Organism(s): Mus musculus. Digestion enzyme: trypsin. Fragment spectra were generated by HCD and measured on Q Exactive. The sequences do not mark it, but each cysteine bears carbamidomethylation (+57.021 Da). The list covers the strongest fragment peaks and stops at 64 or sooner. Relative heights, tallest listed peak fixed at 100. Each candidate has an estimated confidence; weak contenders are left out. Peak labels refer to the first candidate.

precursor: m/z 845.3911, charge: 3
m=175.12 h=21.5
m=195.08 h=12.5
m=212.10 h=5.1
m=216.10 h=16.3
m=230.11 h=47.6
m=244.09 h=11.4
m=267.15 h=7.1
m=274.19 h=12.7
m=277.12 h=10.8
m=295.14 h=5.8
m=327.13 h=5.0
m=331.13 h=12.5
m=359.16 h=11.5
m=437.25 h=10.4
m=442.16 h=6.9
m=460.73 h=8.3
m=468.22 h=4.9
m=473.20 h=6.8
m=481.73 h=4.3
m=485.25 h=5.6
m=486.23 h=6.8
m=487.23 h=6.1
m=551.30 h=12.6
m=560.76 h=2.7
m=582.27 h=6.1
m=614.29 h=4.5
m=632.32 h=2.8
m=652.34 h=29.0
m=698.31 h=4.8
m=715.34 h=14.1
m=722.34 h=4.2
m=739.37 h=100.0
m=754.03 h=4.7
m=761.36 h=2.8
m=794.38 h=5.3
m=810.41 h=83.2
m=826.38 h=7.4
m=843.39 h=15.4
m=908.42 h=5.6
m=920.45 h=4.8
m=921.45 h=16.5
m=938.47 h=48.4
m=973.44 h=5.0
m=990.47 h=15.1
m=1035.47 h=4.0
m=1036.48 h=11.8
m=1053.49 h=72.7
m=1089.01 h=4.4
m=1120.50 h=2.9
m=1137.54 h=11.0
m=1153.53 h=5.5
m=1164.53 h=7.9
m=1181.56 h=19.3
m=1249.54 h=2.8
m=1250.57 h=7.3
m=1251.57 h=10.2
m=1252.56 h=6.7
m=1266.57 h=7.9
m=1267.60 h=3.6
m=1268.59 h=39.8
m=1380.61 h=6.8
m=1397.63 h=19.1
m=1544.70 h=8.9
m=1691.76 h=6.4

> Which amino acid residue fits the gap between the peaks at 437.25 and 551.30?
The spacing comes out at 114.05. That corresponds to asparagine (N), residue mass 114.04.

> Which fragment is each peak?
175.12 (y1), 274.19 (y2), 437.25 (y3), 551.30 (y4), 652.34 (y5), 739.37 (y6), 810.41 (y7), 938.47 (y8), 1053.49 (y9), 1181.56 (y10), 1268.59 (y11), 1397.63 (y12), 1544.70 (y13), 1691.76 (y14), 230.11 (b2), 359.16 (b3), 473.20 (b4), 715.34 (b5), 843.39 (b6), 990.47 (b7), 1137.54 (b8), 1266.57 (b9), 722.34 (y6-NH3), 920.45 (y8-H2O), 921.45 (y8-NH3), 460.73 (y8-H2O^2+), 1035.47 (y9-H2O), 1036.48 (y9-NH3), 1164.53 (y10-NH3), 582.27 (y10-H2O^2+), 1250.57 (y11-H2O), 1251.57 (y11-NH3), 1380.61 (y12-NH3), 212.10 (b2-H2O), 698.31 (b5-NH3), 826.38 (b6-NH3), 973.44 (b7-NH3), 487.23 (b7-NH3^2+), 1120.50 (b8-NH3), 560.76 (b8-NH3^2+), 1249.54 (b9-NH3), 216.10 (int SQ), 244.09 (int EN), 267.15 (int FF-CO), 277.12 (int FE), 295.14 (int FF), 331.13 (int SQD), 468.22 (int ENK(+114.04)-H2O), 485.25 (int NK(+114.04)Q), 486.23 (int ENK(+114.04)), 614.29 (int QENK(+114.04)), 632.32 (int NK(+114.04)QF)

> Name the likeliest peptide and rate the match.
* TQENK(+114.04)QFFESQDQASTNYVR 99%

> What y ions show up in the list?
y1, y2, y3, y4, y5, y6, y7, y8, y9, y10, y11, y12, y13 and y14.

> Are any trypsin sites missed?
No.